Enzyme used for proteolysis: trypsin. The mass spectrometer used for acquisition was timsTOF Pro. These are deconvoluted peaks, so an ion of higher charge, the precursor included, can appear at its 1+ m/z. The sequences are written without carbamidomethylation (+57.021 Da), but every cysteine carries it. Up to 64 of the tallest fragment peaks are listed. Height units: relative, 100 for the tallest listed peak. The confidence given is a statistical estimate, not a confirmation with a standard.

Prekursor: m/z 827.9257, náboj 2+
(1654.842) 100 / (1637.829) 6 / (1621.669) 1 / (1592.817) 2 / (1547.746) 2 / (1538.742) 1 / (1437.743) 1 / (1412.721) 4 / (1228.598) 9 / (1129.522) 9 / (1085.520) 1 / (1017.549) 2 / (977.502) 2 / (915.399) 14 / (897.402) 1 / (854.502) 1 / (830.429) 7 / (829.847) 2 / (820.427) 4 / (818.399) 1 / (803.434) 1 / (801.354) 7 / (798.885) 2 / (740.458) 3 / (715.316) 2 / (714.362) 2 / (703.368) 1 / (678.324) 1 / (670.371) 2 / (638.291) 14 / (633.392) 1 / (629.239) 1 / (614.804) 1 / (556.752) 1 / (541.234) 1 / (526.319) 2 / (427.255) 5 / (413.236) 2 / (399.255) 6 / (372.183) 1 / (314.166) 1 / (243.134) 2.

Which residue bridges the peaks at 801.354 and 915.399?
For a gap of 114.045, the match is asparagine (N), with residue mass 114.043.

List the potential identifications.
  IEAIVK[+86.0368]NYPEGHQA | 90%

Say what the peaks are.
mz,ion
243.134,b2
427.255,b4
526.319,b5
541.234,y5
556.752,y9-NH3++
614.804,y10++
638.291,y6
740.458,b6
801.354,y7
854.502,b7
915.399,y8
1129.522,y9
1228.598,y10
1412.721,y12
1437.743,b12
1654.842,precursor

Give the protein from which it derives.
NADH dehydrogenase [ubiquinone] flavoprotein 2, mitochondrial (Ndufv2, Q9D6J6), residues 62 to 75.

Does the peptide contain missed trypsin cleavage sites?
Zero.

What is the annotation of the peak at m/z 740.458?
At m/z 740.458 the ion is b6, which denotes the first 6 residues (IEAIVK), charge 1+.